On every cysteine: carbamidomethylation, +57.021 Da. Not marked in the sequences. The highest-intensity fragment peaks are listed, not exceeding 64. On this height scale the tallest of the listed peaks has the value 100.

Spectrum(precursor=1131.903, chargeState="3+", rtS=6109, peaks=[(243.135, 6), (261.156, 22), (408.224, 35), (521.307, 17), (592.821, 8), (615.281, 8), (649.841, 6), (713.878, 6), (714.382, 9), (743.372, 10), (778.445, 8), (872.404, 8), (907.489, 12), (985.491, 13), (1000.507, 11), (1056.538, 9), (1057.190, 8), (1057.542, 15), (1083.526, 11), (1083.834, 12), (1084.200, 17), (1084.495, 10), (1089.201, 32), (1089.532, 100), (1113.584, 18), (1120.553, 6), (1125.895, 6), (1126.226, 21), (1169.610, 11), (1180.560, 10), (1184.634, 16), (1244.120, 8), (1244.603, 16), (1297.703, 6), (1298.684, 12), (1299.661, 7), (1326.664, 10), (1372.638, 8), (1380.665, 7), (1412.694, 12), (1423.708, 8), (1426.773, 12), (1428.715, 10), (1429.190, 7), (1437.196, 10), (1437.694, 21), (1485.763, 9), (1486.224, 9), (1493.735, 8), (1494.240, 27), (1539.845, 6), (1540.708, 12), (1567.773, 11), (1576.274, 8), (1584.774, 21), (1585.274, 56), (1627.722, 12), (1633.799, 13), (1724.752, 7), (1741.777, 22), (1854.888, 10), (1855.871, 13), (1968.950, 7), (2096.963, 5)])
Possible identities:
  KPPTFGDASVIALELLNSGYEFDEGSIIFNK + a sodium ion in place of a proton (+21.982 Da) (site open) (good)
Neutral mass: 3392.687 Da
Fragment matches:
| m/z | ion |
|---|---|
| 261.16 | y2 |
| 408.22 | y3 |
| 521.31 | y4 |
| 592.82 | b12++ |
| 615.28 | internal PPTFGD |
| 713.88 | b14++ |
| 714.38 | b14++ M+1 |
| 743.37 | b7 |
| 778.45 | y7 |
| 907.49 | y8 |
| 1000.51 | b10 |
| 1089.20 | y30+++ |
| 1089.53 | y30+++ M+1 |
| 1113.58 | b11 |
| 1125.90 | precursor-H2O+++ |
| 1126.23 | precursor-NH3+++ |
| 1184.63 | b12 |
| 1244.12 | b23++ |
| 1297.70 | b13 |
| 1380.67 | b26++ |
| 1426.77 | b14 |
| 1437.20 | b27++ |
| 1437.69 | b27++ M+1 |
| 1493.74 | b28++ |
| 1539.85 | b15 |
| 1540.71 | y13 |
| 1576.27 | y29-NH3++ |
| 1584.77 | y29++ |
| 1585.27 | y29++ M+1 |
| 1627.72 | y14 |
| 1724.75 | y15-NH3 |
| 1741.78 | y15 |
| 2096.96 | y18 |

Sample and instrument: This sample is of Homo sapiens origin. Conditions of this sample: material: cells; extract: anti-Flag immunoprecipitation. For digestion, trypsin was used. Precursors were fragmented using HCD; instrument: Q Exactive HF.